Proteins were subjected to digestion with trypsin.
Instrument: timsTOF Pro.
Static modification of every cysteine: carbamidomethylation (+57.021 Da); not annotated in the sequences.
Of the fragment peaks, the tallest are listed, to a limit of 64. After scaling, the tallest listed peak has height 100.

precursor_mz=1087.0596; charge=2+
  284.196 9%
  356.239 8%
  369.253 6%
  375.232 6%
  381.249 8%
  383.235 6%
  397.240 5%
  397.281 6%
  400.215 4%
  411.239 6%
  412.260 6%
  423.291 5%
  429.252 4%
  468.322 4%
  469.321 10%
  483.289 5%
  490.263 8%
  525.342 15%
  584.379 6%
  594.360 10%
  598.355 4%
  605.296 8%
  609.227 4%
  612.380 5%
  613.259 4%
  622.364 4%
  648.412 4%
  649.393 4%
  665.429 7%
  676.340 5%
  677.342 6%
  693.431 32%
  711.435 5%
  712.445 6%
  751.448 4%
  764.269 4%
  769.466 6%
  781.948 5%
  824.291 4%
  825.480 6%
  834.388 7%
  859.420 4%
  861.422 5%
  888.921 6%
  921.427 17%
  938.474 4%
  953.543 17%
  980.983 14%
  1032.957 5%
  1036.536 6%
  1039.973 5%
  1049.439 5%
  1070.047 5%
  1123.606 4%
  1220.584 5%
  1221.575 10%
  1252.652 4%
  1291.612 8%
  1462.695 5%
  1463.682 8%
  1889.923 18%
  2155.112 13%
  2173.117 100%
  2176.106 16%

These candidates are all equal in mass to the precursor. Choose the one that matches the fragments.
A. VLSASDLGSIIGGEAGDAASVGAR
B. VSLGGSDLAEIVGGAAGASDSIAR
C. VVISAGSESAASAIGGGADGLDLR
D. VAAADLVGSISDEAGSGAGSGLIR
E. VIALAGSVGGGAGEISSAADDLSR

Final answer: E, VIALAGSVGGGAGEISSAADDLSR.

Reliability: almost certain
Peak identities: b3 284.196, int IALA 369.253, y3 375.232, b4 397.281, b5 468.322, y4 490.263, b6 525.342, a7 584.379, b7-H2O 594.360, y5 605.296, b7 612.380, b8-H2O 693.431, b8 711.435, b10 825.480, y8 834.388, y20++ 888.921, y9 921.427, b12 953.543, y22++ 980.983, y12 1220.584, y13 1291.612, y16 1462.695, y21 1889.923, precursor 2173.117